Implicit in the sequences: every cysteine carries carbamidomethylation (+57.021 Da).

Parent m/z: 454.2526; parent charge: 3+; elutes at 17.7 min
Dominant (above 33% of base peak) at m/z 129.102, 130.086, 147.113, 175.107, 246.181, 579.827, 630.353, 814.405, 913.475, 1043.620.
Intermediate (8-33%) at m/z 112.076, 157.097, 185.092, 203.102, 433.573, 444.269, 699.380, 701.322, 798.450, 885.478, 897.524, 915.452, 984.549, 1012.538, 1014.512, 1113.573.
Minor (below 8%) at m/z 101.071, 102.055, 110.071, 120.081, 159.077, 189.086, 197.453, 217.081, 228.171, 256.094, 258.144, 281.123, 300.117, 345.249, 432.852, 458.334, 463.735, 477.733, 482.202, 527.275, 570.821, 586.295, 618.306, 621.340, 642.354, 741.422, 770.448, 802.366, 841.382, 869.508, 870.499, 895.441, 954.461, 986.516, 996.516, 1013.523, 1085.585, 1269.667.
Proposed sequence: TTDGVSRGEIVVK
Conf.: 0.99
Other candidates: none in contention
Modifications: none
Calculated monoisotopic mass: 1359.7358 Da
Mass error: +0.1 ppm
Backbone bonds with an ion: 8 of 12
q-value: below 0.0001
Protein match: AMP-dependent synthetase/ligase domain-containing protein (SMACR_03238, A0A8S8ZUA7)
Order not fixed by the main ion series: G4-V5, S6-E9
Peak annotations: 102.055: imm E; 129.102: y1-H2O; 130.086: y1-NH3; 147.113: y1; 157.097: internal GV; 175.107: a2; 185.092: b2-H2O; 189.086: internal TD-CO; 203.102: b2; 217.081: internal TD; 228.171: y2-H2O; 246.181: y2; 300.117: b3-H2O; 345.249: y3; 444.269: y8++; 458.334: y4; 570.821: y11-H2O++; 579.827: y11++; 621.340: y12-H2O++; 630.353: y12++; 870.499: y8-NH3; 1043.620: y10

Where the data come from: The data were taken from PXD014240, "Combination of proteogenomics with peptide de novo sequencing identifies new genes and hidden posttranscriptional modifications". Species of origin: Sordaria macrospora. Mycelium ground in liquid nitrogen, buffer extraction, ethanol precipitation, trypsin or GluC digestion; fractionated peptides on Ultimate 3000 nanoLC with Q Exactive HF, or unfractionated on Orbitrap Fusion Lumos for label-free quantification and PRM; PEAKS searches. Conditions of this sample: strain: R19027 (wild type); genotype: wild type; genome: PRJNA391581; material: mycelium; time: 7 days; medium: BMM liquid medium; method: trypsin digestion, pH 8. Proteins were proteolysed with trypsin.